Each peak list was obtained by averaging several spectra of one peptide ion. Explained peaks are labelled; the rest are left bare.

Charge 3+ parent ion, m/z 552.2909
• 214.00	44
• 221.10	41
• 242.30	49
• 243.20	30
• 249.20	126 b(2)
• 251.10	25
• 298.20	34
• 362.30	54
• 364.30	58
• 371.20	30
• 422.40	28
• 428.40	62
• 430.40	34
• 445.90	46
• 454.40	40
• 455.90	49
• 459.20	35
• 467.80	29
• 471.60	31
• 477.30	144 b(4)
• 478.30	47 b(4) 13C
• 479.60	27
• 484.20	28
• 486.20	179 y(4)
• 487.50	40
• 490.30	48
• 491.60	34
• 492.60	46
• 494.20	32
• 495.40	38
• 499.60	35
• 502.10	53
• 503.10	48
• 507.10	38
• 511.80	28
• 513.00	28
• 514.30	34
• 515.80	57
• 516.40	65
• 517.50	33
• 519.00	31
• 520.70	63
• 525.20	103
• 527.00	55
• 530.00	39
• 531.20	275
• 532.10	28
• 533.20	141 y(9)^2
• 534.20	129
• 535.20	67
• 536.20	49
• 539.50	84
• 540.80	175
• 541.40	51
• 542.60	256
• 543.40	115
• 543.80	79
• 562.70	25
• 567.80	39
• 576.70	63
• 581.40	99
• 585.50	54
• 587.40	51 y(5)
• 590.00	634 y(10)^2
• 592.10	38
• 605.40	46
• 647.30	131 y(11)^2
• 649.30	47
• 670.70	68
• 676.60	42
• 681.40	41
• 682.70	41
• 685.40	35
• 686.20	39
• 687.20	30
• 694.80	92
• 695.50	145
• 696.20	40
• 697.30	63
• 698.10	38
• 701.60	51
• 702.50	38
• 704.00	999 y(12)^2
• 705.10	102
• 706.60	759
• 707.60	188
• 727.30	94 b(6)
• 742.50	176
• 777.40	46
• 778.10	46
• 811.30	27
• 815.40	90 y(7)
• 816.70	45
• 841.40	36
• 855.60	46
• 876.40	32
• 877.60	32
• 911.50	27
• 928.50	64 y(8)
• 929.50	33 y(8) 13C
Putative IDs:
- TM(+15.99)LDIHLNNTPTLR: 99%
Modified residues: oxidation on M2; Molecular formula: C70H119N21O23S; Matched intensity: 32%; From protein: Phospholipid-transporting ATPase dnf2 (dnf2, Q09891); Residues: 161-174; Taxon: Schizosaccharomyces pombe

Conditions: Organism of origin: Schizosaccharomyces pombe. Note that fragmentation was by CID. Low-resolution MS/MS; allow 0.5 m/z on fragment masses.